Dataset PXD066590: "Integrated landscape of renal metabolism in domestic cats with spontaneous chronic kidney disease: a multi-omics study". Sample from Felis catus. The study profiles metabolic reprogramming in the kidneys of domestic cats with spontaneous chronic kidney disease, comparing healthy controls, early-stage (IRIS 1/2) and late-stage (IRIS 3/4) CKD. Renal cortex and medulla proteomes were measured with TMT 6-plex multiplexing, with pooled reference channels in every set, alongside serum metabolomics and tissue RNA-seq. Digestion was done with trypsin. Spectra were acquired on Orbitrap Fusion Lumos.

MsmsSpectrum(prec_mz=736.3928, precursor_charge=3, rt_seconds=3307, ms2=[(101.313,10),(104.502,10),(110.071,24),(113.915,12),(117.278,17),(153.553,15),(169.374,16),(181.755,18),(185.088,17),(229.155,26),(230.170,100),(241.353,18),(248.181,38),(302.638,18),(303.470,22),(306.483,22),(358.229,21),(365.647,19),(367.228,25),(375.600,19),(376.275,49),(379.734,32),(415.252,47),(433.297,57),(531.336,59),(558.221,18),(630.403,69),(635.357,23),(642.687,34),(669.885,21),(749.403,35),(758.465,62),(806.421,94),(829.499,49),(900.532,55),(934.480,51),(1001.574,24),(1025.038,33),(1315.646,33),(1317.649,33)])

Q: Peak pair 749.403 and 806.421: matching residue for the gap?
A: Taking the difference yields 57.018, in agreement with glycine (G), residue mass 57.021.

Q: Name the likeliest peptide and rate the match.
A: {"[+229.1629]-TSIVQAATGGGTGAGGGSN[+0.9840]GK[+229.1629]": "very high, 98%"}

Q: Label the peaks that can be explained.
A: 230.170 -> tag ion; 376.275 -> y1; 433.297 -> y2; 531.336 -> b3; 630.403 -> b4; 635.357 -> y4; 749.403 -> y6; 758.465 -> b5; 806.421 -> y7; 829.499 -> b6; 900.532 -> b7; 934.480 -> y9; 1001.574 -> b8

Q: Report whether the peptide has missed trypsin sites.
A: No.

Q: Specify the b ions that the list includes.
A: b3, b4, b5, b6, b7 and b8.